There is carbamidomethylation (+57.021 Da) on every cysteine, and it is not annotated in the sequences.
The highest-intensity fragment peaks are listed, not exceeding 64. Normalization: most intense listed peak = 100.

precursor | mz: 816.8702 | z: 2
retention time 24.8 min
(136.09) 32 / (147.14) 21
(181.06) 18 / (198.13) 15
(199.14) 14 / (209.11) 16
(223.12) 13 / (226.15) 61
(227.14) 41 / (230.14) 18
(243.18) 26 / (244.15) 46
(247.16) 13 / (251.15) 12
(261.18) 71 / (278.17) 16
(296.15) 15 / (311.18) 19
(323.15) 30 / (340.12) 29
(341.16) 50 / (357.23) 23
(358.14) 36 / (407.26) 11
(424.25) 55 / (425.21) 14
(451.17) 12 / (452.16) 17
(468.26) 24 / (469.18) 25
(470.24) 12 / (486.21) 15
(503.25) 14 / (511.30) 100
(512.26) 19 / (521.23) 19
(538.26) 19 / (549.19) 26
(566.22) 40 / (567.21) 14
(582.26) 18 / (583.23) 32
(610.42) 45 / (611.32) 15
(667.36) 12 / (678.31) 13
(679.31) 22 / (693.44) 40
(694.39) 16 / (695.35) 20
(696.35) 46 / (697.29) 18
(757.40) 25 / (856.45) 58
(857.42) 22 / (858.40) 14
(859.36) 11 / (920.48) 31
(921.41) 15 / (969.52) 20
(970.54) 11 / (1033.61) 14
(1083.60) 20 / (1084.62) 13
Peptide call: QDNQNLYM[+15.9949]VSYNK
Chance of being right: 99%
Explained intensity: 56% | Bond coverage: 11 of 12 | Protein match: Small ribosomal subunit protein uS2c (rps2, A0A218N8X3) | Protein positions: 595-607 | Taxon: Chlamydomonas reinhardtii | Neutral mass: 1631.726 Da | Residues the ladder does not order: Q1-D2
Explained peaks: y1 (147.14), y2 (261.18), y3 (424.25), y4 (511.30), y5 (610.42), y6 (757.40), y7 (920.48), y8 (1033.61), b2 (244.15), b3 (358.14), b4 (486.21), y2-18 (243.18), y3-17 (407.26), b2-18 (226.15), b3-18 (340.12), b3-17 (341.16), b4-18 (468.26), b4-17 (469.18), b5-18 (582.26), b5-17 (583.23), b6-17 (696.35), b6-18 or y11(2+) (695.35), imm. Y (136.09), y3+i (425.21), y4+i (512.26), y5+i (611.32), b6-17+i (697.29), y7+i (921.41)

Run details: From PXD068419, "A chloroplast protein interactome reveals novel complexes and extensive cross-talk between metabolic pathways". Sampled organism(s): Chlamydomonas reinhardtii. Recorded for this sample: material: cells; genotype: expressing Venus-3xFLAG-tagged chloroplast protein; treatment: anti-FLAG affinity purification; medium: TP medium, air bubbling, 150 umol photons m-2 s-1 light; extract: FLAG pull-down eluate, in-gel tryptic digest. The peptides result from digestion with trypsin. The peptides were measured on Orbitrap Fusion Lumos. Fragments were measured at unit resolution, so match them within 0.5 m/z.